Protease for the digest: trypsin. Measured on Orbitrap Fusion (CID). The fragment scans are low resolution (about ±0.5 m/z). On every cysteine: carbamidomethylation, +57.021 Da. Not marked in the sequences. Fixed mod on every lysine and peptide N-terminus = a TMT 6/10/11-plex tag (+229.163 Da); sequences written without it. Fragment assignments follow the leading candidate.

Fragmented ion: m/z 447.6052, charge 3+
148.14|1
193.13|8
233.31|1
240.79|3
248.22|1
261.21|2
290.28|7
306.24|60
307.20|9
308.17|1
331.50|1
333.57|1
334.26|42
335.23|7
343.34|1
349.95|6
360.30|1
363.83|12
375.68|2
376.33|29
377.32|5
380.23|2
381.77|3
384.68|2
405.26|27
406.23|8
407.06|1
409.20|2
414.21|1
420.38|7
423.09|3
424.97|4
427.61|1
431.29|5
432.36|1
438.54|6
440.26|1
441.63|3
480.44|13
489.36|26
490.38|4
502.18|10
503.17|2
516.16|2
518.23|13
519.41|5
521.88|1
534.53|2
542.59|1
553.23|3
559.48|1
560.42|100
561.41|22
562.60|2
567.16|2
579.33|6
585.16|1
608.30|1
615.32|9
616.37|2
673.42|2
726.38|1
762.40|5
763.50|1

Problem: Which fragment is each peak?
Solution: 502.18 -> y4, 615.32 -> y5 +L, 762.40 -> y6 +F, 381.77 -> y6^2, 240.79 -> b2^2 +LH, 579.33 -> b3 +V, 290.28 -> b3^2, 363.83 -> b4^2 +F, 420.38 -> b5^2 +L, 503.17 -> y4 13C, 616.37 -> y5 13C, 763.50 -> y6 13C

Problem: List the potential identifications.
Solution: LHVFLAQQR
Certainty: firm, 99%

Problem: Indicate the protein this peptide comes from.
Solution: histidine kinase (PAPYR_5602, A0ABQ8UMS0), residues 489 to 497.

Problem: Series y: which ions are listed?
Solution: y4, y5 and y6.

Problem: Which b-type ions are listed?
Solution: b2, b3, b4 and b5.